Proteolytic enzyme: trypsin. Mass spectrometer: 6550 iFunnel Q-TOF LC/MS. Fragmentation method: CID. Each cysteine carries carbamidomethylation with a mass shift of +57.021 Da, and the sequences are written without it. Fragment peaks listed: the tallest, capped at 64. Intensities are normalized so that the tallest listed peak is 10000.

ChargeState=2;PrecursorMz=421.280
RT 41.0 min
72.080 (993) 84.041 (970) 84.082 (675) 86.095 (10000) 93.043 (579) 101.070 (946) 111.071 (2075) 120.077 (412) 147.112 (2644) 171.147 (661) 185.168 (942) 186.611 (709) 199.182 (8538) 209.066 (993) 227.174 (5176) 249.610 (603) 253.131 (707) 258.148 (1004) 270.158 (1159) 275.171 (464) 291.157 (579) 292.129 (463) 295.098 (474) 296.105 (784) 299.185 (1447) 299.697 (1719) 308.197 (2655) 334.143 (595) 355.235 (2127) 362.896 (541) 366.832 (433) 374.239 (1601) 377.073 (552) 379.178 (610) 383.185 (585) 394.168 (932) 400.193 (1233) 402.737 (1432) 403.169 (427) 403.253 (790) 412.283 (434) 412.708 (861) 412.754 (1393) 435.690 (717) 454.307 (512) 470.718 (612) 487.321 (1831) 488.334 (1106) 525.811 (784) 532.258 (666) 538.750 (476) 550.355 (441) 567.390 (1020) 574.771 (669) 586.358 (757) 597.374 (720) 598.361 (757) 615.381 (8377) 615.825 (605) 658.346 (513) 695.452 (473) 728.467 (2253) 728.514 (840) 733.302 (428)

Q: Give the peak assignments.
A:
147.11	y1 +K
275.17	y2 +Q
374.24	y3 +V
487.32	y4 +L
615.38	y5 +Q
308.20	y5^2
728.47	y6 +L
227.17	b2 +LL
355.24	b3 +Q
567.39	b5 +LV
695.45	b6 +Q
258.15	y2-NH3
598.36	y5-NH3
550.36	b5-NH3
199.18	a2
72.08	imm V
84.08	imm K-NH3
86.10	imm L/I
101.07	imm Q

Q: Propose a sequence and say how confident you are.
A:
#1 LLQLVQK: 99%

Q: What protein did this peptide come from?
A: DA protein (A0A6C0TJ96), residues 326 to 332.

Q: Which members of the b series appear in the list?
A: b2, b3, b5 and b6.

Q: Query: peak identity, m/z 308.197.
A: Peak at m/z 308.197, assigned y5^2: the last 5 residues (QLVQK), charge 2+.

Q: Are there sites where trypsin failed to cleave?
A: No.